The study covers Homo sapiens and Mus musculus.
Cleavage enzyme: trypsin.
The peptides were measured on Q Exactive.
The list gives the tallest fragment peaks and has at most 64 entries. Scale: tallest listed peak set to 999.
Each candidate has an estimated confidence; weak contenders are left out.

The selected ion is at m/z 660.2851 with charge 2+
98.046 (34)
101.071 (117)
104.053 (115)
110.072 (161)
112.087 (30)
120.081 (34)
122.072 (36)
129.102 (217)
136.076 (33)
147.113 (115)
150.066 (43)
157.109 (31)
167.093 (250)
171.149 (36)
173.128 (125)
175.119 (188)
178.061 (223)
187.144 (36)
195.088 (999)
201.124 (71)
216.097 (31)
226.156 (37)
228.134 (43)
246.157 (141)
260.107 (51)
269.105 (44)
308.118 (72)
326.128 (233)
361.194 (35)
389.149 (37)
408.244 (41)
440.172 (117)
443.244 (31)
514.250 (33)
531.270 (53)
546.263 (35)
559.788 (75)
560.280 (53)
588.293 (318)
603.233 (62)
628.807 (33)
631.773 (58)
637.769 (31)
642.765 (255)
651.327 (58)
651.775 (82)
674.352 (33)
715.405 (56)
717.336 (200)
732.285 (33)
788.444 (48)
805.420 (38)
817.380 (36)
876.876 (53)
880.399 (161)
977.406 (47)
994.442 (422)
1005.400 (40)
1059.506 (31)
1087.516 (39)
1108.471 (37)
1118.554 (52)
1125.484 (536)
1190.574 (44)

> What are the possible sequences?
GHMNYEGPGMAR
Confidence: high

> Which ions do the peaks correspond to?
175.12 = y1 | 246.16 = y2 | 531.27 = y5 | 588.29 = y6 | 717.34 = y7 | 880.40 = y8 | 994.44 = y9 | 1125.48 = y10 | 631.77 = y11^2+ | 195.09 = b2 | 326.13 = b3 | 440.17 = b4 | 603.23 = b5 | 157.11 = y1-H2O | 514.25 = y5-NH3 | 977.41 = y9-NH3 | 308.12 = b3-H2O | 167.09 = a2 | 651.78 = p-NH3^2+ | 260.11 = internal-GMA | 269.11 = internal-HM | 104.05 = imm M | 110.07 = imm H | 112.09 = imm R-NH3 | 136.08 = imm Y

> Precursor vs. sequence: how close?
The m/z should be 660.2846 in theory, so the error is +0.7 ppm.